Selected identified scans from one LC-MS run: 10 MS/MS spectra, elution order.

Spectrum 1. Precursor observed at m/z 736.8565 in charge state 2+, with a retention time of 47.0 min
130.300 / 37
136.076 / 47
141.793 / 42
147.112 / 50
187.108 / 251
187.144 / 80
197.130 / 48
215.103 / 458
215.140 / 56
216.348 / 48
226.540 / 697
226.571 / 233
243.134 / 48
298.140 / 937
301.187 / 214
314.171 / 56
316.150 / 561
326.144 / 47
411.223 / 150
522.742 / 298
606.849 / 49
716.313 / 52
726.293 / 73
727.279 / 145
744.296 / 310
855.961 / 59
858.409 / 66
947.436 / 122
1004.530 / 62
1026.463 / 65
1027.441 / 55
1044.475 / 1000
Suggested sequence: DVTIPGGNTGMEPGK 0.90
Precursor mass error: +0.5 ppm
Intensity explained: 67%
Protein match: 60S acidic ribosomal protein P0 (FOMPIDRAFT_1025519, S8DY94)
Order not fixed by the main ion series: D1-V2, P5-E12, P13-G14
Assigned peaks:
1044.475 y11
298.140 b3-H2O
316.150 b3
215.103 b2
522.742 y11++
187.108 a2
301.187 y3
411.223 b4-H2O
187.144 int(TI-CO)
1026.463 b11-NH3
215.140 int(TI)
1027.441 y11-NH3
147.112 y1
197.130 int(TI-H2O)
326.144 int(PGGN)

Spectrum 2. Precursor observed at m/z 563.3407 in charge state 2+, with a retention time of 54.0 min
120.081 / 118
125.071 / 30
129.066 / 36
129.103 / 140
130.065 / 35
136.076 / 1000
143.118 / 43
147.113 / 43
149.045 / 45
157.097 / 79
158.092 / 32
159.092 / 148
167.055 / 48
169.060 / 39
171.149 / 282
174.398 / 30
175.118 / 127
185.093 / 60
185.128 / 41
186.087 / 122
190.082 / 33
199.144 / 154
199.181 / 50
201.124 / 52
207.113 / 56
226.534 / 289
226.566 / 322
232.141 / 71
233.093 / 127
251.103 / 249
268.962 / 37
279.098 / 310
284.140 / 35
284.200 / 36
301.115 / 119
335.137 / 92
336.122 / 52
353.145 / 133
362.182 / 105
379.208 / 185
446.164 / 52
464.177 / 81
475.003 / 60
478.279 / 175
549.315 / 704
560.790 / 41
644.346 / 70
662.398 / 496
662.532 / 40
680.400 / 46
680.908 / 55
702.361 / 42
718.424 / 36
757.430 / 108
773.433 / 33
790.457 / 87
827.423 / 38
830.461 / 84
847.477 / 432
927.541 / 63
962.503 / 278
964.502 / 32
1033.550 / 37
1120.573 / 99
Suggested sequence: VVGILGGGQLGR 0.90
Precursor mass error: +0.2 ppm
Intensity explained: 11%
Protein match: Phosphoribosylaminoimidazole carboxylase (FOMPIDRAFT_150158, S8F0B1)
Order not fixed by the main ion series: G3-I4, G6-L10
Assigned peaks:
171.149 a2
199.144 b2
175.118 y1
757.430 y8
232.141 y2
644.346 y7
927.541 y10
158.092 y1-NH3
Likely also present: YDGQIAVFGR/2 at m/z 563.29, with b2 279.098, y3 379.208, b4 464.177, y4 478.279, y5 549.315, y6 662.398, y7 790.457, y8 847.477, y9 962.503

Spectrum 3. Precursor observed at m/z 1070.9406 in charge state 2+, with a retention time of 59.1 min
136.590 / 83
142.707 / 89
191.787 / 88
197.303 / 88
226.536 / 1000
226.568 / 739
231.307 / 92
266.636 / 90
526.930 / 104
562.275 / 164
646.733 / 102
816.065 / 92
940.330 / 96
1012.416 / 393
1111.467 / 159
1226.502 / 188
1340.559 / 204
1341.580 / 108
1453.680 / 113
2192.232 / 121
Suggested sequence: EDEEANLNDVGYDDIGGC(+57.02)R 0.90
Precursor mass error: +0.7 ppm
Intensity explained: 27%
Order not fixed by the main ion series: E1-L7, G11-D14, I15-R19
Assigned peaks:
1012.416 y9
1340.559 y12
1226.502 y11
562.275 y5
1111.467 y10

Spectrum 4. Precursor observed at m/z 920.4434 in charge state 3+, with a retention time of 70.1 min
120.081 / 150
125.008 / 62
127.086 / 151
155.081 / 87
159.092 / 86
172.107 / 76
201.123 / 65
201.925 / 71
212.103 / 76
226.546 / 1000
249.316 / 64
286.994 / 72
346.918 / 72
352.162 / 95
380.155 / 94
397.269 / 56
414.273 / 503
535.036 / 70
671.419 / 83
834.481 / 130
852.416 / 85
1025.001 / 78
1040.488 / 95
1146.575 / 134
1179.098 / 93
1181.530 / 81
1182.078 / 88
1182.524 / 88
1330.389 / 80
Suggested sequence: GPNGAASGVGAQHSQDYAAWYGSIPGLK 0.90
Precursor mass error: -0.6 ppm
Intensity explained: 37%
Protein match: Pyruvate dehydrogenase E1 component subunit beta (FOMPIDRAFT_1046783, S8EHS1)
Order not fixed by the main ion series: G1-P2, N3-A5, S7-V9, G10-W20, G22-I24, P25-K28
Assigned peaks:
414.273 y4
127.086 a2
1146.575 y22++
834.481 y8
380.155 b5-NH3
1182.078 y23++
155.081 b2
159.092 immonium W
671.419 y7
1025.001 y19++

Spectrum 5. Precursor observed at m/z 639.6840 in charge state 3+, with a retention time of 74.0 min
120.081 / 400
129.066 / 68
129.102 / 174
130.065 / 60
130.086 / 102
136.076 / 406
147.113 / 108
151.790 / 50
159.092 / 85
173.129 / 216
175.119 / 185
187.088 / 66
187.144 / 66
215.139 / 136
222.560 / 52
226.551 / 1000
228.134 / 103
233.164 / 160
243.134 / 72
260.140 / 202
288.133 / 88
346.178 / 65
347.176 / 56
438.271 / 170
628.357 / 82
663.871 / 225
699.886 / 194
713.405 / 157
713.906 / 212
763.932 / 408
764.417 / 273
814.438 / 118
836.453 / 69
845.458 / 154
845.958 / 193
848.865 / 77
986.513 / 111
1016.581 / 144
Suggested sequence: GGLYTVALRPAGLFGPGDR 0.90
Precursor mass error: +1.7 ppm
Intensity explained: 47%
Protein match: 3-beta hydroxysteroid dehydrogenase/isomerase domain-containing protein (FOMPIDRAFT_1032342, S8DV93)
Order not fixed by the main ion series: G1-L3, L8-R9, P10-G17
Assigned peaks:
763.932 y15++
136.076 immonium Y
120.081 immonium F
663.871 y13++
713.906 y14++ 13C
699.886 b14-H2O++
845.958 y16++ 13C
175.119 y1
713.405 y14++
845.458 y16++
814.438 b17++
986.513 y10
228.134 b3
628.357 y12++
836.453 y16-H2O++
129.066 int(AG)

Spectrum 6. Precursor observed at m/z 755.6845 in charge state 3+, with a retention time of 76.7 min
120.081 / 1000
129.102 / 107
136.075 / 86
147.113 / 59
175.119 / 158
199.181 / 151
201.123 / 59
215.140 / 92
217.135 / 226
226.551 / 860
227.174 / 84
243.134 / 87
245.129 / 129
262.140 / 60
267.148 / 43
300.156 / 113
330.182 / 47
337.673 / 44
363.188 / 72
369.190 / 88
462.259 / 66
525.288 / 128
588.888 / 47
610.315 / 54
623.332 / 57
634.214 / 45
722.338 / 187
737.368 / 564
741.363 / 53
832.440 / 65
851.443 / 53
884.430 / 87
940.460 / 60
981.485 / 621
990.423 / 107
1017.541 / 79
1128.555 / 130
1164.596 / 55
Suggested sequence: LEGVAC(+57.02)SSDAFFPFPDNVHR 0.90
Precursor mass error: -0.2 ppm
Intensity explained: 62%
Protein match: MGS-like domain-containing protein (FOMPIDRAFT_1060110, S8ECN6)
Order not fixed by the main ion series: L1-E2, V4-A10, P15-D16, N17-H19
Assigned peaks:
120.081 immonium F
981.485 y8
737.368 y6
217.135 int(FP-CO)
722.338 y12-H2O++
175.119 y1
1128.555 y9
245.129 int(FP)
525.288 y4
300.156 b3
990.423 b10
215.140 a2
369.190 y6++
243.134 b2
884.430 y7

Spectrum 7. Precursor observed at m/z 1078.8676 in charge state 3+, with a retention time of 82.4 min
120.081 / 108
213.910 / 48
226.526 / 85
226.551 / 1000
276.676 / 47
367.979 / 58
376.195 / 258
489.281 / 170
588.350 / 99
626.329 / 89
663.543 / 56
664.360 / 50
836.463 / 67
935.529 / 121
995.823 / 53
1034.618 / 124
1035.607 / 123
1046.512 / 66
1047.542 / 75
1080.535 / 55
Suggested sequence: LLDHFPLVVFQTGSGTQSNM(+15.99)NTNEVISNR 0.90
Precursor mass error: +1.1 ppm
Intensity explained: 40%
Protein match: fumarate hydratase (FOMPIDRAFT_1021913, S8EGJ3)
Order not fixed by the main ion series: L1-F5, P6-L7, F10-M20, N21-E24, S27-R29
Assigned peaks:
376.195 y3
489.281 y4
1034.618 b9
935.529 b8
120.081 immonium F
588.350 y5
626.329 b5
836.463 b7
1046.512 y9

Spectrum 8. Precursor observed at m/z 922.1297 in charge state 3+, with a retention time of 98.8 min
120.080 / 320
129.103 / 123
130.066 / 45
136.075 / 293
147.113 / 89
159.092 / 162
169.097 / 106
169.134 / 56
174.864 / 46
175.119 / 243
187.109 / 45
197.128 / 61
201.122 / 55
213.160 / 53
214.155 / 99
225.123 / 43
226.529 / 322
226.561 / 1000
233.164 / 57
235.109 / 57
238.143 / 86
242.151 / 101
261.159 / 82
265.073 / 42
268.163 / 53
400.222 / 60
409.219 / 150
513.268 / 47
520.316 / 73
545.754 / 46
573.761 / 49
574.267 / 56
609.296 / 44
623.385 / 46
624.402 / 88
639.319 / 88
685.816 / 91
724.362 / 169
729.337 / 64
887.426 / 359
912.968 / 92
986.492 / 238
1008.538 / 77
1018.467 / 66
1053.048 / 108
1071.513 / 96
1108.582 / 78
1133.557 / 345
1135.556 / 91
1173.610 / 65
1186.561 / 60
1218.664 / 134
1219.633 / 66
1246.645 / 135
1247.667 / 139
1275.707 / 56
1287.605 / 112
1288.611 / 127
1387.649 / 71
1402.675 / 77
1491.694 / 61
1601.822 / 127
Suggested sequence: WFGGNLASGGAAGATSLLFVYSLDYAR 0.90
Precursor mass error: +0.6 ppm
Intensity explained: 37%
Order not fixed by the main ion series: W1-A11, A12-L17, S22-D24, Y25-A26
Assigned peaks:
887.426 y7
1133.557 y9
120.080 immonium F
136.075 immonium Y
175.119 y1
986.492 y8
724.362 y6
159.092 immonium W
409.219 y3
1246.645 y10
1601.822 y14-NH3
1387.649 b16-H2O
1018.467 b11
729.337 b7-NH3

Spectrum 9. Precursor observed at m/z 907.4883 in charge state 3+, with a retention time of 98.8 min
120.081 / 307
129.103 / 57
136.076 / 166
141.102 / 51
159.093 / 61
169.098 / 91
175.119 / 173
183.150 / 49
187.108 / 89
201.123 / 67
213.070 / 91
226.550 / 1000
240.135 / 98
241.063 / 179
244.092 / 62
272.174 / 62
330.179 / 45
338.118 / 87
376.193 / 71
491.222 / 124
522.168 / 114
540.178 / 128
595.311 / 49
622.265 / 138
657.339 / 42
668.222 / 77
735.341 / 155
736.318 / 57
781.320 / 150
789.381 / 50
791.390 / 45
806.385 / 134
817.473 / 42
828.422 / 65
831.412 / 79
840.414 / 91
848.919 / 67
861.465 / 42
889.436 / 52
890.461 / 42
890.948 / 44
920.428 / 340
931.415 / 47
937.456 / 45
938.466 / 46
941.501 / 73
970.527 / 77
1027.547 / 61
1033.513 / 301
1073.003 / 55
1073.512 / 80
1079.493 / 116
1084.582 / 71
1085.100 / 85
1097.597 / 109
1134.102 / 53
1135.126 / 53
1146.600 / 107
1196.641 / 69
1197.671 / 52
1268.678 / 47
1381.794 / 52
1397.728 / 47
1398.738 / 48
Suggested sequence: DVPAAVDIISDILQNSKLENPAIER 0.90
Precursor mass error: +1.4 ppm
Intensity explained: 11%
Protein match: mitochondrial processing peptidase (FOMPIDRAFT_1023870, S8E5F8)
Order not fixed by the main ion series: D1-V6, D7-I8, I9-L13, Q14-K17, E19-E24
Assigned peaks:
175.119 y1
187.108 a2
970.527 y17++
941.501 y8
1084.582 y19++
1196.641 y22-NH3++
828.422 y7
1398.738 y12
861.465 y15-H2O++

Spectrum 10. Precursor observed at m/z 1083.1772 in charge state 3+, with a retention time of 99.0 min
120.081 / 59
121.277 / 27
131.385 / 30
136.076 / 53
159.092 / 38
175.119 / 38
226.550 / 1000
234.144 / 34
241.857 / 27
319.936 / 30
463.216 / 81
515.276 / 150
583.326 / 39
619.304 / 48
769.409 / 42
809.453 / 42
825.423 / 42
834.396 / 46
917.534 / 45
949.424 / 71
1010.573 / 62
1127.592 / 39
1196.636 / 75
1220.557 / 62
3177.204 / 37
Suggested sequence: MAPLGLWLEMEIGITGGEEDGVDNTGVDNSK 0.90
Precursor mass error: +1.1 ppm
Intensity explained: 21%
Protein match: Fructose-bisphosphate aldolase (DAEQUDRAFT_805213, A0A165LNJ1)
Order not fixed by the main ion series: M1-L6, L8-E19, D20-V22, N24-T25, G26-V27, D28-N29, S30-K31
Assigned peaks:
463.216 y4
949.424 y9
1220.557 y12
619.304 y6
834.396 y8
769.409 b7
583.326 b6
159.092 immonium W
234.144 y2

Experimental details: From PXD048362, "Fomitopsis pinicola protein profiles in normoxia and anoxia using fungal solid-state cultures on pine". The sample derives from Fomitopsis pinicola. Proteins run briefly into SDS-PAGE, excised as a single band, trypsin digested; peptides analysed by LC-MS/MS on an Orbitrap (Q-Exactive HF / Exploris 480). enzyme=trypsin. Analysis was carried out on Orbitrap Exploris 480.